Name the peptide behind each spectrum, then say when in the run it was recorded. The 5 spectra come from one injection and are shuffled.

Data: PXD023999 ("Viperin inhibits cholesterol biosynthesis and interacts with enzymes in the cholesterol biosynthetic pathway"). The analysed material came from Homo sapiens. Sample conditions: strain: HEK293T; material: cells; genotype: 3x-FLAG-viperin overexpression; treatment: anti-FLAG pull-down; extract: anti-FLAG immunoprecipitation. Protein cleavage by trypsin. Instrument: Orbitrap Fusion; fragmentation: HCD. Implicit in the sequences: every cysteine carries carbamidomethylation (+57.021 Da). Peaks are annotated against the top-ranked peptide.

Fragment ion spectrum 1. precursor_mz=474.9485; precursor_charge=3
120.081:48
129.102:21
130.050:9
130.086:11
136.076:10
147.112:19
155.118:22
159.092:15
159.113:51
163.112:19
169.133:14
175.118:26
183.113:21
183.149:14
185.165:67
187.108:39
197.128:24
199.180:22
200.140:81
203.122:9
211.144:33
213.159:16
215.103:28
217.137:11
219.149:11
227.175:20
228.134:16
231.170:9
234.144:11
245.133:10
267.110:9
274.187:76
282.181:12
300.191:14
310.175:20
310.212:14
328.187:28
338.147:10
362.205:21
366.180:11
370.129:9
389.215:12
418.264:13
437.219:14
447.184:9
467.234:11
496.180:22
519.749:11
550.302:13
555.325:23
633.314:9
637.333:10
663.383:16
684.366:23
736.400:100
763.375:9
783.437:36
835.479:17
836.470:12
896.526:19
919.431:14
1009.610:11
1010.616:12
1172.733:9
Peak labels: 147.112 y1, 234.144 y2, 418.264 y4, 555.325 y5, 684.366 y6, 783.437 y7, 896.526 y8, 1009.610 y9, 228.134 b2, 129.102 y1-H2O, 130.086 y1-NH3, 200.140 a2, 1010.616 y9 iso1
Top hit: NLSVLLVEHALSK
Assignment confidence: 99%
RT (min): 105.5

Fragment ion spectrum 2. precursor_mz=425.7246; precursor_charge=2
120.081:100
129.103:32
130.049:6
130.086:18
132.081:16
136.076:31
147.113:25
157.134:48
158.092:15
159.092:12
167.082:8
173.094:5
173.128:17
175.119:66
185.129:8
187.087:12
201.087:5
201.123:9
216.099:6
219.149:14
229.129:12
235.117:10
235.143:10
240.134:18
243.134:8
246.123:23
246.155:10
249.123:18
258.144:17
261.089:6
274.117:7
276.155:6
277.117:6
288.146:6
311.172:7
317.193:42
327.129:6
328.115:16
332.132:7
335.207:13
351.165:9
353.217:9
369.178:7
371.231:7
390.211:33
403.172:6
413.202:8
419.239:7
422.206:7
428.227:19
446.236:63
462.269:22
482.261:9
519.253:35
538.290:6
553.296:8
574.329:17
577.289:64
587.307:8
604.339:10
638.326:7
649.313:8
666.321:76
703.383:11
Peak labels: 175.119 y1, 246.155 y2, 317.193 y3, 446.236 y4, 574.329 y5, 277.117 b2, 158.092 y1-NH3, 229.129 y2-NH3, 428.227 y4-H2O, 703.383 y6-H2O, 249.123 a2, 120.081 immonium F
Top hit: EFKEAAR
Assignment confidence: 98%
RT (min): 52.6

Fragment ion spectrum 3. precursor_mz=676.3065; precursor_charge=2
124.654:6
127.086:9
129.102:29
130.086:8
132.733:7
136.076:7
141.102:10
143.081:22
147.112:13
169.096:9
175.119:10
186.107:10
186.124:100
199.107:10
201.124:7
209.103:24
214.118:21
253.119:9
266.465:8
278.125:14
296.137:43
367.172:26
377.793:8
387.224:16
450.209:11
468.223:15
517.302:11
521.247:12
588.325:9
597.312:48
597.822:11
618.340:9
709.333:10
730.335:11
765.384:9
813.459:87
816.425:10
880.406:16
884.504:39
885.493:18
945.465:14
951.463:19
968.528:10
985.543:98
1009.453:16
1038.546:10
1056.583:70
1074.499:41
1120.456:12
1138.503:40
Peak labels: 147.112 y1, 517.302 y4, 618.340 y5, 765.384 y6, 880.406 y7, 1009.453 y8, 1138.503 y9, 214.118 b2, 129.102 y1-H2O, 130.086 y1-NH3, 1074.499 y9-CH4SO, 186.124 a2
Top hit: NVEEDM[+15.9949]TEQIK
Assignment confidence: 99%
RT (min): 45.6

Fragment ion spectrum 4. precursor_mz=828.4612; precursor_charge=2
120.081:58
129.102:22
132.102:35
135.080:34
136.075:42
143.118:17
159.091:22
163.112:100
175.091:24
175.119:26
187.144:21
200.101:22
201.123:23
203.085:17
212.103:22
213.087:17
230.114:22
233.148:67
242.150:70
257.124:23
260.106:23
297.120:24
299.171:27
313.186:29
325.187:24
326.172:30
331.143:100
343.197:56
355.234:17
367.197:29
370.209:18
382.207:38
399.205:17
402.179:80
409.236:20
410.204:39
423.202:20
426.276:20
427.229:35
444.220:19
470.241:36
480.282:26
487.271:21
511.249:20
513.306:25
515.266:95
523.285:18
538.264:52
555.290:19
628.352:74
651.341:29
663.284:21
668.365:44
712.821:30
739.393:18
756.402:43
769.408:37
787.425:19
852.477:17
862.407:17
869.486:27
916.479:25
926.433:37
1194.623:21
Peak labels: 132.102 y1, 233.148 y2, 787.425 y7, 203.085 b2, 331.143 b3, 402.179 b4, 515.266 b5, 628.352 b6, 756.402 b7, 869.486 b8, 343.197 y3-H2O, 513.306 y5-H2O, 769.408 y7-H2O, 739.393 b7-NH3, 852.477 b8-NH3, 175.091 a2, 487.271 a5, 299.171 internal QGL, 313.186 internal QAL, 355.234 internal LLQ, 370.209 internal QIQ, 427.229 internal IQQG
Top hit: AMQALLQIQQGLQTL
Assignment confidence: 99%
RT (min): 141.9

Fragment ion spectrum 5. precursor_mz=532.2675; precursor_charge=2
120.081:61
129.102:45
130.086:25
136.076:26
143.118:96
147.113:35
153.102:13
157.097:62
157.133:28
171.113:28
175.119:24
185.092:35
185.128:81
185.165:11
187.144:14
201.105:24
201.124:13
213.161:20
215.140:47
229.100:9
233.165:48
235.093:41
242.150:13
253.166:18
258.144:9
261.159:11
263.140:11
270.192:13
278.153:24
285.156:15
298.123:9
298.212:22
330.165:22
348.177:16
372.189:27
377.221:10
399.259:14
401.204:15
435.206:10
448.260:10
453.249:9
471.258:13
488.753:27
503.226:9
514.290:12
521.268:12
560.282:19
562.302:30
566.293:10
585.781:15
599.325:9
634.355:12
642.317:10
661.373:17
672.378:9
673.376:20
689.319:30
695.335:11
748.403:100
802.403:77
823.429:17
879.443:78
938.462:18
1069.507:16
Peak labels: 147.113 y1, 278.153 y2, 377.221 y3, 448.260 y4, 562.302 y5, 661.373 y6, 748.403 y7, 879.443 y8, 488.753 y9++, 185.092 b2, 129.102 y1-H2O, 130.086 y1-NH3, 298.123 b3-H2O, 157.097 a2, 285.156 internal VNA, 372.189 internal SVNA
Top hit: SPMSVNAVMK
Assignment confidence: 99%
RT (min): 66.3